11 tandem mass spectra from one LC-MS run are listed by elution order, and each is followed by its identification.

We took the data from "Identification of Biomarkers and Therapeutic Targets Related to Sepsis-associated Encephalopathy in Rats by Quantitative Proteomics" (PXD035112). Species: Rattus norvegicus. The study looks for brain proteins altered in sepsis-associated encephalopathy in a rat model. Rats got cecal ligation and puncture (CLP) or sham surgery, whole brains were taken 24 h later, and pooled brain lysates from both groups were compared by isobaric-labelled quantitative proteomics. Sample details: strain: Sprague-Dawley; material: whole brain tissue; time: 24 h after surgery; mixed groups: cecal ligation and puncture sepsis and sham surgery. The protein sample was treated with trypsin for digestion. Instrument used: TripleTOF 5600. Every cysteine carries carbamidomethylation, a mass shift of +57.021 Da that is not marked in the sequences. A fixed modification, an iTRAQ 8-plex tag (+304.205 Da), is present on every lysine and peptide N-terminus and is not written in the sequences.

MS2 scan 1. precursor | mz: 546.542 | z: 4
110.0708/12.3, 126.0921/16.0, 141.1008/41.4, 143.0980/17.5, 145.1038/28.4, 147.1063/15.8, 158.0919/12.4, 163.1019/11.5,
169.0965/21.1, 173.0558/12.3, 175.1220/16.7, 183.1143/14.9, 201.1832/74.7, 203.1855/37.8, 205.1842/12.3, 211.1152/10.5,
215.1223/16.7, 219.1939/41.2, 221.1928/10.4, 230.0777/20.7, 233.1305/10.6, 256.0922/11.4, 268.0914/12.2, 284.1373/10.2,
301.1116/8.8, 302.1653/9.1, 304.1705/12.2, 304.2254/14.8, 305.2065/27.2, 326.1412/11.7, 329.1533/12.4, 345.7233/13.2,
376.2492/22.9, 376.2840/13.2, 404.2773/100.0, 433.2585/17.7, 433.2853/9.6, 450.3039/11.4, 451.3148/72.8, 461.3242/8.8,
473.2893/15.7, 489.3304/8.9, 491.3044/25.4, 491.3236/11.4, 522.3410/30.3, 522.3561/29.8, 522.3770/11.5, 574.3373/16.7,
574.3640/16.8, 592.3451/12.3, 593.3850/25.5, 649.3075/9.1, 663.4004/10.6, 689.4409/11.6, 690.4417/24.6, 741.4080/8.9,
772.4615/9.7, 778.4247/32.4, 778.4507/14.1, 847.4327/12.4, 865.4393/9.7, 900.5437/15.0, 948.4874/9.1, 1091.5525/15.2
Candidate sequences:
1) VSTADSTQVDGGAPAAK 99%
Molecular formula: C78[13C]14H155N25[15N]2O33 | Monoisotopic mass: 2182.1691 Da | Intensity explained: 35% | From protein: Band 4.1-like protein 1 (Epb41l1, Q9WTP0) | Location: 720-736 | Observed mass: 2182.139 Da
Fragment assignments: 451.3148 is y1 +K | 522.3561 is y2 +A | 593.3850 is y3 +A | 690.4417 is y4 +P | 345.7233 is y4^2 | 404.2773 is b1 +V | 491.3044 is b2 +S | 592.3451 is b3 +T | 663.4004 is b4 +A | 778.4247 is b5 +D | 865.4393 is b6 +S | 574.3373 is b3-H2O | 847.4327 is b6-H2O | 948.4874 is b7-H2O | 376.2840 is a1 | 230.0777 is internal-DGG | 301.1116 is internal-DGGA

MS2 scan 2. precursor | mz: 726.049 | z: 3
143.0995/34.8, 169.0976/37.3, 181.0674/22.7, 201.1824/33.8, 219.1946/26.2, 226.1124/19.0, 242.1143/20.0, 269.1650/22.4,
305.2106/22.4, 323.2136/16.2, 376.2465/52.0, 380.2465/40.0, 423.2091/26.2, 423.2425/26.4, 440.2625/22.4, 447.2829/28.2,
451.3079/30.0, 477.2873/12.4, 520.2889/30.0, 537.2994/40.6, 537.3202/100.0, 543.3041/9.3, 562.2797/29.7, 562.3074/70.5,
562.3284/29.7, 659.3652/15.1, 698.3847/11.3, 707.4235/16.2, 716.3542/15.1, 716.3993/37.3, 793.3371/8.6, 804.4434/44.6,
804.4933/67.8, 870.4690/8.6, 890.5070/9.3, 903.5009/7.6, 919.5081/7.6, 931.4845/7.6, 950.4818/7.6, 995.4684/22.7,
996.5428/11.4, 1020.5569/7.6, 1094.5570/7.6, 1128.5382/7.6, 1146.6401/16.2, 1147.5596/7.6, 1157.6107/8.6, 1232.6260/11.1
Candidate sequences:
1) AADPGPGSGAATDPAVPPPAR 99%
Molecular formula: C87[13C]7H150N27[15N]O31 | Monoisotopic mass: 2175.1227 Da | Intensity explained: 53% | From protein: Protein phosphatase 1 regulatory subunit (Ppp1r12c, A0A0G2K4R1) | Location: 75-95 | Observed mass: 2175.125 Da
Fragment assignments: 440.2625 is y4 | 537.3202 is y5 +P | 269.1650 is y5^2 | 707.4235 is y7 +AV | 804.4933 is y8 +P | 919.5081 is y9 +D | 1020.5569 is y10 +T | 376.2465 is b1 +A | 447.2829 is b2 +A | 562.3074 is b3 +D | 659.3652 is b4 +P | 716.3993 is b5 +G | 870.4690 is b7 +PG | 423.2425 is y4-NH3 | 520.2889 is y5-NH3 | 537.2994 is y11-H2O^2 | 698.3847 is b5-H2O | 169.0976 is internal-PA | 242.1143 is internal-PGS

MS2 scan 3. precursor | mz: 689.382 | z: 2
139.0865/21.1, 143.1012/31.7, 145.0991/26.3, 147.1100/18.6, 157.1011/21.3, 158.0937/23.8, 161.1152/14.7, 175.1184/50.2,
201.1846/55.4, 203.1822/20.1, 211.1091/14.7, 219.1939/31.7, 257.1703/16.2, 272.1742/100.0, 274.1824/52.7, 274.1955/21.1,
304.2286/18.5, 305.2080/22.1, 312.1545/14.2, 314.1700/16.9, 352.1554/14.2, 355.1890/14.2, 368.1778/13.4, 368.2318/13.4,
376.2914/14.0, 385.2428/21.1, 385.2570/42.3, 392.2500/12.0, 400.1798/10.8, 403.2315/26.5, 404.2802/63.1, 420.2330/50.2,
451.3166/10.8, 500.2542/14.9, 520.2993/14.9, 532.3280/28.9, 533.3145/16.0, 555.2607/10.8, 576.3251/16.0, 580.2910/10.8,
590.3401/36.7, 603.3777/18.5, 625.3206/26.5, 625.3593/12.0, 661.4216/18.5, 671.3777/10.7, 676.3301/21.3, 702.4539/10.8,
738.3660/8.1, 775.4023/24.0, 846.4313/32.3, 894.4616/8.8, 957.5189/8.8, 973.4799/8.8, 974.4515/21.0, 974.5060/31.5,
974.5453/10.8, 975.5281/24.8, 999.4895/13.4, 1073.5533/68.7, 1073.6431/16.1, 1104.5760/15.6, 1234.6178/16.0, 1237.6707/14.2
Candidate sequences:
1) VQAVGTDEVR 99%
Molecular formula: C51[13C]7H100N17[15N]O20 | Monoisotopic mass: 1376.7566 Da | Intensity explained: 29% | From protein: BTB/POZ domain-containing protein 17 (Btbd17, A6HKJ0) | Location: 98-107 | Observed mass: 1376.749 Da
Fragment assignments: 175.1184 is y1 +R | 274.1824 is y2 +V | 403.2315 is y3 +E | 676.3301 is y6 +GTD | 775.4023 is y7 +V | 846.4313 is y8 +A | 974.5060 is y9 +Q | 404.2802 is b1 +V | 603.3777 is b3 +QA | 702.4539 is b4 +V | 975.5281 is b7 +GTD | 1104.5760 is b8 +E | 158.0937 is y1-NH3 | 500.2542 is y4-H2O | 957.5189 is b7-H2O | 376.2914 is a1

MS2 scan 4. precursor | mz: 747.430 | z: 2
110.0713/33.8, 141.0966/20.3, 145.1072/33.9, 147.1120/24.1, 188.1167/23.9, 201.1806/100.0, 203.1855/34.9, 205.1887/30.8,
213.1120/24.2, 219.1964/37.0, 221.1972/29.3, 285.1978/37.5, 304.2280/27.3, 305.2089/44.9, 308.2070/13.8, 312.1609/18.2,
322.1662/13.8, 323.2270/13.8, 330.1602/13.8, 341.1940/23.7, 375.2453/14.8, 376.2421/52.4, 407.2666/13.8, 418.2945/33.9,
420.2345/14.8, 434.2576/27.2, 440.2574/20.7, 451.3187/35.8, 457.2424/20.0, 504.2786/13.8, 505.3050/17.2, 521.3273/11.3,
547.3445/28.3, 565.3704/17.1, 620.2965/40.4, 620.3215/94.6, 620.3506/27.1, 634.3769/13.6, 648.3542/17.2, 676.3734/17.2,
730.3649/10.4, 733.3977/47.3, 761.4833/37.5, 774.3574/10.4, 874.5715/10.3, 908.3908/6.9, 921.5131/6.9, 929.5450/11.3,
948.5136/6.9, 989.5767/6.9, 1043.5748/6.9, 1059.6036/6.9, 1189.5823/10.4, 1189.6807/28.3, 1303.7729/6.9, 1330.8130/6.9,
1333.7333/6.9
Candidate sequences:
1) AEDIPVNK 98%
Molecular formula: C52[13C]14H112N16[15N]2O20 | Monoisotopic mass: 1492.8711 Da | Intensity explained: 19% | From protein: Solute carrier family 15 member 2 (Slc15a2, Q63424) | Location: 598-605 | Observed mass: 1492.845 Da
Fragment assignments: 451.3187 is y1 +K | 565.3704 is y2 +N | 761.4833 is y4 +PV | 874.5715 is y5 +I | 989.5767 is y6 +D | 620.3215 is b3 +AED | 733.3977 is b4 +I | 1043.5748 is b7 +PVN

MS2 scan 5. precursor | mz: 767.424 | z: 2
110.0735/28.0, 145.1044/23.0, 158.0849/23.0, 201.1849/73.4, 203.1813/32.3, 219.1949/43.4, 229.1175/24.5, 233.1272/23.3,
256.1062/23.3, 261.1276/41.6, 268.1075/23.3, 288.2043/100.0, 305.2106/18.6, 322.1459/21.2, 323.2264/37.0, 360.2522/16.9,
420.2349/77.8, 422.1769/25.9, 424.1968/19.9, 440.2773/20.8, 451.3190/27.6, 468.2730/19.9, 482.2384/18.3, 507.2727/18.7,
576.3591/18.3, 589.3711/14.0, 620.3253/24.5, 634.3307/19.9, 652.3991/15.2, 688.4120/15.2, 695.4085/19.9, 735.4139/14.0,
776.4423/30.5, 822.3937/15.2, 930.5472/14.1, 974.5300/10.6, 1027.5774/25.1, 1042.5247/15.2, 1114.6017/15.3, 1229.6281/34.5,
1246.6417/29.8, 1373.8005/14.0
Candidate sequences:
1) DSPTVVVEDLR 90%
Molecular formula: C59[13C]7H112N17[15N]O23 | Monoisotopic mass: 1532.8353 Da | Intensity explained: 25% | From protein: Arf-GAP with coiled-coil, ANK repeat and PH domain-containing protein 2 (Acap2, Q5FVC7) | Location: 304-314 | Observed mass: 1532.833 Da
Fragment assignments: 288.2043 is y2 +LR | 1027.5774 is y9 | 1114.6017 is y10 +S | 420.2349 is b1 +D | 507.2727 is b2 +S | 1246.6417 is b9 | 305.2106 is tag ion

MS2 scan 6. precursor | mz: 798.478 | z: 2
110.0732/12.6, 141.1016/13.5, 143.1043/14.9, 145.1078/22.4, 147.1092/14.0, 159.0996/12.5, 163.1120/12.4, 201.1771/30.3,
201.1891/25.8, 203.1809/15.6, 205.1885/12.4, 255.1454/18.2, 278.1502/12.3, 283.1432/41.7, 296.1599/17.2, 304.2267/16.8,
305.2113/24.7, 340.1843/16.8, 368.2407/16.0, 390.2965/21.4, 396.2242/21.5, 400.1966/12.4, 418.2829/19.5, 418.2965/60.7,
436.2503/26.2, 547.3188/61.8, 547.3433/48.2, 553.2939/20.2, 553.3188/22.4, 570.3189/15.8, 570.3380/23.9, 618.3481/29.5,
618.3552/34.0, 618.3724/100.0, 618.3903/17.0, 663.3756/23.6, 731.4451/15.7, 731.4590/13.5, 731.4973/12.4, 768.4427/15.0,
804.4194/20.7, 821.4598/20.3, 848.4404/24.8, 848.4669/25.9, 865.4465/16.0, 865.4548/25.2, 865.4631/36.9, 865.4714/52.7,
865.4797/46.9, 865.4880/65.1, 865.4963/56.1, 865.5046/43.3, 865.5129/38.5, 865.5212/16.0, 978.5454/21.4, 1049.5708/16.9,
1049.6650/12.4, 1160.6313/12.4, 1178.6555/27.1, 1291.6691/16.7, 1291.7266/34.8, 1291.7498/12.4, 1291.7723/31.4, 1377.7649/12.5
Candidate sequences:
1) LEALPPTPGQLR 99%
Molecular formula: C65[13C]7H122N19[15N]O20 | Monoisotopic mass: 1594.9349 Da | Intensity explained: 33% | From protein: RGD1563224 protein (Tmem65, A1L1L9) | Location: 125-136 | Observed mass: 1594.941 Da
Fragment assignments: 570.3380 is y5 | 768.4427 is y7 +PT | 865.4880 is y8 +P | 1178.6555 is y11 +EAL | 418.2965 is b1 +L | 547.3433 is b2 +E | 618.3724 is b3 +A | 731.4590 is b4 +L | 553.3188 is y5-NH3 | 848.4669 is y8-NH3 | 1160.6313 is y11-H2O | 1291.7266 is b10-NH3 | 390.2965 is a1 | 278.1502 is internal-PPT-H2O | 296.1599 is internal-PPT | 396.2242 is internal-PGQL | 305.2113 is tag ion

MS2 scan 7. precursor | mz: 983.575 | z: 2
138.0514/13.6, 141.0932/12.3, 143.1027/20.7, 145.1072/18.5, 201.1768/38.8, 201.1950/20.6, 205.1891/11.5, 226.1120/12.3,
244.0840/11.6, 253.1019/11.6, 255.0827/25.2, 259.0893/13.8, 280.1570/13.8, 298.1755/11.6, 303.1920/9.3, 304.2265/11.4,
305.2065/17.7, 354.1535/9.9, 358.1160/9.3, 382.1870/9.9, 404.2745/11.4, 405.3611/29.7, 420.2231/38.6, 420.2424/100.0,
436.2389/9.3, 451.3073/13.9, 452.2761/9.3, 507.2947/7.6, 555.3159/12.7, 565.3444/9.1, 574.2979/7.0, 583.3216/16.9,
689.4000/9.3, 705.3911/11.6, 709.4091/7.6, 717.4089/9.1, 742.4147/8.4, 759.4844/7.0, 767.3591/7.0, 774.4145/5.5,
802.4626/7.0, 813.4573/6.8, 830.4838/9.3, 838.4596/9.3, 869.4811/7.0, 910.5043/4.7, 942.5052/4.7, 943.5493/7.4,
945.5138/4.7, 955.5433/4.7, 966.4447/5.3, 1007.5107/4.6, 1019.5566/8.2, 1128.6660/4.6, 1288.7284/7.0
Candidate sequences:
1) DPSLLINACLNK 90%
Molecular formula: C72[13C]14H148N22[15N]2O25S | Monoisotopic mass: 1965.1179 Da | Intensity explained: 18% | Observed mass: 1965.135 Da
Fragment assignments: 838.4596 is y4 | 420.2424 is b1 +D | 717.4089 is b4 +PSL | 830.4838 is b5 +L | 1128.6660 is b8 +INA

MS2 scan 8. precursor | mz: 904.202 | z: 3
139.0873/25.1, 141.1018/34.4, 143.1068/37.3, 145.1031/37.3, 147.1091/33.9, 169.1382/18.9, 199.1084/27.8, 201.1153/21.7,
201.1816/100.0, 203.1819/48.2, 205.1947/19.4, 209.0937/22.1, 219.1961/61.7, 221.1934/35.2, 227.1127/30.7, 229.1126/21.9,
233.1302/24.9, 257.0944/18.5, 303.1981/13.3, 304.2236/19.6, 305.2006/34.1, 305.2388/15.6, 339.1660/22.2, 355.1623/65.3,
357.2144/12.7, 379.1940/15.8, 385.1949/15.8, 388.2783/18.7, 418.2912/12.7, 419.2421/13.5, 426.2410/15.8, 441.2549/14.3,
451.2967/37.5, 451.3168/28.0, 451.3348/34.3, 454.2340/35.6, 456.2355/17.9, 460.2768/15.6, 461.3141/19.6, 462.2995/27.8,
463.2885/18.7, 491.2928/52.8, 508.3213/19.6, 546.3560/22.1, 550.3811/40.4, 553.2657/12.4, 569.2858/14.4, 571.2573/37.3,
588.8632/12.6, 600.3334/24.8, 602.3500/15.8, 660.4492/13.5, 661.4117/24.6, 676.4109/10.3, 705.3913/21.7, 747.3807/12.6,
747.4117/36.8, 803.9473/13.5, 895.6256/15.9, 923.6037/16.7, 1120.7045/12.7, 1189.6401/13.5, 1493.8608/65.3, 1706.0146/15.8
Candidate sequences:
1) WKPVGMADLVTPEQVK 90%
Molecular formula: C103[13C]21H204N29[15N]3O32S | Monoisotopic mass: 2709.5656 Da | Intensity explained: 27% | From protein: Auxilin (Dnajc6, A0A8I6AMT9) | Location: 906-921 | Observed mass: 2709.584 Da
Fragment assignments: 451.3168 is y1 +K | 550.3811 is y2 +V | 491.2928 is b1 +W | 923.6037 is b2 +K | 462.2995 is b2^2 | 588.8632 is b5^2 +PVG | 1493.8608 is b8 +MAD | 747.4117 is b8^2 | 1706.0146 is b10 +LV | 661.4117 is y3-NH3 | 463.2885 is a1 | 355.1623 is internal-PEQ | 571.2573 is internal-PVGMAD

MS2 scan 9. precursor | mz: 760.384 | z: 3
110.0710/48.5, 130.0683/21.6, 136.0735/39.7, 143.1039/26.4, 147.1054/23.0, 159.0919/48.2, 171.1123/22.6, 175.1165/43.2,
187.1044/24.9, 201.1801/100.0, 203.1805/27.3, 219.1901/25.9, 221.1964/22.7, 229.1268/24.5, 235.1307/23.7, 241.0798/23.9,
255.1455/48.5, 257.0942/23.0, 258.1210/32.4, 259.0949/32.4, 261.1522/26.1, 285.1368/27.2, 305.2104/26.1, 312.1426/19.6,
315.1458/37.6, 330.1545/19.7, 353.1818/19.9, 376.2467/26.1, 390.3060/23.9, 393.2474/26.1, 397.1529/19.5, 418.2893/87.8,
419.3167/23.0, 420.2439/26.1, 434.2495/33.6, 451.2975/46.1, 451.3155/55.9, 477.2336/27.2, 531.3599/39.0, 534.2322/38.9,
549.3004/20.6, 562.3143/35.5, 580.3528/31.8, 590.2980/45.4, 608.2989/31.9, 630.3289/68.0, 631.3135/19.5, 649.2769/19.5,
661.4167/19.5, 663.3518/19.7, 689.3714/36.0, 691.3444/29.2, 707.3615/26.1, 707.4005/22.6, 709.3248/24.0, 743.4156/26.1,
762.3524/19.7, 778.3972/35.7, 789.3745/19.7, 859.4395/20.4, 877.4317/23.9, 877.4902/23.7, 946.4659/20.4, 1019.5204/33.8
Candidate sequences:
1) EQEVSAAWQALLDACAGR 90%
Molecular formula: C90[13C]7H155N28[15N]O32S | Monoisotopic mass: 2278.1319 Da | Intensity explained: 21% | Observed mass: 2278.130 Da
Fragment assignments: 175.1165 is y1 +R | 534.2322 is y5 | 649.2769 is y6 +D | 762.3524 is y7 +L | 946.4659 is y9 +AL | 434.2495 is b1 +E | 562.3143 is b2 +Q | 691.3444 is b3 +E | 877.4317 is b5 +VS | 1019.5204 is b7 +AA | 859.4395 is b5-H2O | 663.3518 is a3 | 159.0919 is immonium W | 305.2104 is tag ion

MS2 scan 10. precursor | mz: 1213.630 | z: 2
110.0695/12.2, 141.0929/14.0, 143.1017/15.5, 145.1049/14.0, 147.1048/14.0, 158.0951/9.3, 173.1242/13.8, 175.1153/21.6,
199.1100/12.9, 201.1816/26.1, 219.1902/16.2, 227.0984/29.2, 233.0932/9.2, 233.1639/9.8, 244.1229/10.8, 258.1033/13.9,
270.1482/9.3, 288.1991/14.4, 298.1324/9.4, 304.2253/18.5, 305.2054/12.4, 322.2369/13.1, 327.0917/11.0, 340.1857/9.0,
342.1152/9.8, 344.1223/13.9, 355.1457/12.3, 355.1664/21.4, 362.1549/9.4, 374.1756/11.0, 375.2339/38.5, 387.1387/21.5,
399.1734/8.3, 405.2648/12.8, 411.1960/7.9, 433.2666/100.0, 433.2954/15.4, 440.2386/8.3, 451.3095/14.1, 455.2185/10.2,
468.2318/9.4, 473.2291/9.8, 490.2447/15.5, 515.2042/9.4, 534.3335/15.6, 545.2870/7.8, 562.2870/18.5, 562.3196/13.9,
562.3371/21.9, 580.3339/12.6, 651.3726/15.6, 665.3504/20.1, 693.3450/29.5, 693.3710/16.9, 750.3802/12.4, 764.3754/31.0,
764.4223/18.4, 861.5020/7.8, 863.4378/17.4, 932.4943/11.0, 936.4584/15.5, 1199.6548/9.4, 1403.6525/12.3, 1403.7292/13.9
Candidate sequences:
1) QEMAVCPEQLGEFLDSLR 90%
Molecular formula: C97[13C]7H168N27[15N]O34S2 | Monoisotopic mass: 2425.1924 Da | Intensity explained: 34% | From protein: N-terminal EF-hand calcium-binding protein 2 (Necab2, F1LQY6) | Location: 293-310 | Observed mass: 2425.245 Da
Fragment assignments: 175.1153 is y1 +R | 288.1991 is y2 +L | 375.2339 is y3 +S | 936.4584 is y8 | 1403.7292 is y12 | 433.2666 is b1 +Q | 562.3196 is b2 +E | 693.3450 is b3 +M | 764.3754 is b4 +A | 863.4378 is b5 +V | 158.0951 is y1-NH3 | 473.2291 is y4-NH3 | 545.2870 is b2-NH3 | 665.3504 is a3

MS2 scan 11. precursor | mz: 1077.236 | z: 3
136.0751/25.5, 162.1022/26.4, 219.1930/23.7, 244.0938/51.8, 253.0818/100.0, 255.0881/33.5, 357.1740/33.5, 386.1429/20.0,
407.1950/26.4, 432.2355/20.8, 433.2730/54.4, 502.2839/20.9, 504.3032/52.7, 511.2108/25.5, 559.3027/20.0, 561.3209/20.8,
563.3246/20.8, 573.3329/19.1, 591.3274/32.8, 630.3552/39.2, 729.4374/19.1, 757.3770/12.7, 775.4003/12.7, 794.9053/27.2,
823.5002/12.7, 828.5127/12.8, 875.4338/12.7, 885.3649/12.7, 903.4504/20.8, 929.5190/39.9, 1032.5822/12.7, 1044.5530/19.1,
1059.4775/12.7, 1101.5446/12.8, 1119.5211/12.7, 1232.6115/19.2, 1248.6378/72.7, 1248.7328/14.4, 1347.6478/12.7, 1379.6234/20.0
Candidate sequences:
1) QASPSQESIDQLVYMGFDTVVAEAALR 90%
Molecular formula: C134[13C]7H225N36[15N]O47S | Monoisotopic mass: 3228.6279 Da | Intensity explained: 43% | From protein: Negative regulator of ubiquitin-like proteins 1 (Nub1, A0ABK0LZ87) | Location: 493-519 | Observed mass: 3228.686 Da
Fragment assignments: 630.3552 is y6 | 729.4374 is y7 +V | 929.5190 is y9 +TV | 1044.5530 is y10 +D | 1248.6378 is y12 +GF | 433.2730 is b1 +Q | 504.3032 is b2 +A | 591.3274 is b3 +S | 1232.6115 is b9 | 1347.6478 is b10 +D | 573.3329 is b3-H2O | 1101.5446 is b8-H2O | 357.1740 is internal-IDQ | 136.0751 is immonium Y